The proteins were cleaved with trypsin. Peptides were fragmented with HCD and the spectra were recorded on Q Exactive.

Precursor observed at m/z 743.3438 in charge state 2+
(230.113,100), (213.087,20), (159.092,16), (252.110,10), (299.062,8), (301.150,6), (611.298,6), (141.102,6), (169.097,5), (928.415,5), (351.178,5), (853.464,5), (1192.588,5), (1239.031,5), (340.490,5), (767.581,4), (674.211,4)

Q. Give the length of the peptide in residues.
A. Residue count: 13.

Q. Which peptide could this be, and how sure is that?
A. HNVM(ox)ISTEWAAPN, probability 0.99

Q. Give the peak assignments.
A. {"230.113": "y2", "301.150": "y3", "252.110": "b2", "351.178": "b3", "611.298": "b5", "928.415": "b8", "213.087": "y2-17", "141.102": "internal AP-28", "169.097": "internal AP", "159.092": "imm(W)"}

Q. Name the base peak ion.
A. At m/z 230.113: y2, corresponding to the last 2 residues (PN), charge 1+.

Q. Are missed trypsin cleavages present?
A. No site was missed.

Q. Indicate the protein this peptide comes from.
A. Methanethiol oxidase (SELENBP1, Q13228), residues 196 to 208.